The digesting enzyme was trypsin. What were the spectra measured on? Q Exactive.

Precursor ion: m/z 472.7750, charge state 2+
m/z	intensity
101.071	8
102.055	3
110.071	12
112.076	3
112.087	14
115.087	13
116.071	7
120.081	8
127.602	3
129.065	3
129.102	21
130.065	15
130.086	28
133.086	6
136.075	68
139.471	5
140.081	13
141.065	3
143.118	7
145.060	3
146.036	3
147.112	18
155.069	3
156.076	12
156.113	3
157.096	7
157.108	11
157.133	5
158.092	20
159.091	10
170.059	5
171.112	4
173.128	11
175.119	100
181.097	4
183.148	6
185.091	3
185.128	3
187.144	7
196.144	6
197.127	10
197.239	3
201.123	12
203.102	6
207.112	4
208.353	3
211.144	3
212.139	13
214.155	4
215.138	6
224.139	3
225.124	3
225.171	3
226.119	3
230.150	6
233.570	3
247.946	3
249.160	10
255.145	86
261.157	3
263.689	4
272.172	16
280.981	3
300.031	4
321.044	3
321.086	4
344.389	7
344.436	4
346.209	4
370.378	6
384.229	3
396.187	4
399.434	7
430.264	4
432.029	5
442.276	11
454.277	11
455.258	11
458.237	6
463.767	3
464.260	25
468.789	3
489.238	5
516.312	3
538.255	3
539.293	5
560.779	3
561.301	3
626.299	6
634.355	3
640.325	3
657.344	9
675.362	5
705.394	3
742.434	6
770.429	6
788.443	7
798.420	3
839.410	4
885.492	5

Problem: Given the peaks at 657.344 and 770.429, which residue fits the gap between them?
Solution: Measured gap 113.085 versus residue mass 113.084: a match to leucine or isoleucine (L/I).

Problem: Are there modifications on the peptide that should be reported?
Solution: No, none.

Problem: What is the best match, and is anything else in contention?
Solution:
1) RLNSWLR (high, 95%)

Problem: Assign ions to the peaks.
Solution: immonium R-NH3 (112.087), y1-H2O (157.108), y1-NH3 (158.092), immonium W (159.091), y1 (175.119), b3 (384.229), prec-H2O++ (463.767), prec-NH3++ (464.260), b5-NH3 (640.325), b5 (657.344), y5 (675.362), a6 (742.434), b6 (770.429), y6 (788.443)

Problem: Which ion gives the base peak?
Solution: The m/z 175.119 peak is y1, meaning the last residue (R), charge 1+.

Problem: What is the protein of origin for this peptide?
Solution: Cell division protein FtsA (ftsA, P0ABH2, Escherichia coli), residues 411 to 417.

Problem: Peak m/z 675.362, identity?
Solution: Ion: y5. m/z: 675.362. Corresponds to the last 5 residues (NSWLR), charge 1+.

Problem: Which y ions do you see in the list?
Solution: y1, y5 and y6.